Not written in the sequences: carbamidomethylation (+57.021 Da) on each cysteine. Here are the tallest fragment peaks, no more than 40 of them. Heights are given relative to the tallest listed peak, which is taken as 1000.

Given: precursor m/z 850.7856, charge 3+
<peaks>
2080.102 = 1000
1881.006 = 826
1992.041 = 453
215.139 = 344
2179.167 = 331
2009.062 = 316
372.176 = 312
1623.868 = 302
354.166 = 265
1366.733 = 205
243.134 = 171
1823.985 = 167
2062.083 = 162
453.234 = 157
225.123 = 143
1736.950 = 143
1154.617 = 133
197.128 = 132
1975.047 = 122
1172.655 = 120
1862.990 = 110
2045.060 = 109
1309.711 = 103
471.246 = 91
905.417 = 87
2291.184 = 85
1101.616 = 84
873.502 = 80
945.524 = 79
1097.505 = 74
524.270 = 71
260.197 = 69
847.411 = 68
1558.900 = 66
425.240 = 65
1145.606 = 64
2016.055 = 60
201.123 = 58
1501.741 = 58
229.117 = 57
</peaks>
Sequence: EIEVAQGSLGTVGHAIDELGNTVLK (very high, 99%)
Theoretical neutral mass: 2549.3337 Da; Mass error: +0.5 ppm; Share of listed intensity explained: 86%; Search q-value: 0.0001; Neutral mass: 2549.335 Da; Residues whose order the peaks leave open: E1-I2, G10-V12, I16-D17, E18-V23, L24-K25
Assigned peaks:
- int. SL, 201.123
- a2, 215.139
- b2-H2O, 225.123
- int. EV, 229.117
- b2, 243.134
- y2, 260.197
- b3-H2O, 354.166
- b3, 372.176
- b4-H2O, 453.234
- b4, 471.246
- b5-H2O, 524.270
- y8, 873.502
- y10, 1101.616
- y23-H2O++, 1145.606
- y23++, 1154.617
- y11, 1172.655
- y12, 1309.711
- y13, 1366.733
- y16, 1623.868
- y17, 1736.950
- y18, 1823.985
- y19-H2O, 1862.990
- y19, 1881.006
- y20-NH3, 1992.041
- y20, 2009.062
- y21-H2O, 2062.083
- y21, 2080.102
- y22, 2179.167

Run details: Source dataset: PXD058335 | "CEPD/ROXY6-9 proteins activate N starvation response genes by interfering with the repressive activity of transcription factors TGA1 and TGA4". In terms of species, the sample is from Arabidopsis thaliana. Conditions of this sample: strain: Col-0; material: root; treatment: biotin 150 µM, 1 h; extract: streptavidin pull-down of biotinylated proteins. Proteolysis was carried out with trypsin. The instrument in this experiment was Q Exactive HF. Note that fragments of known charge are reported as if singly charged.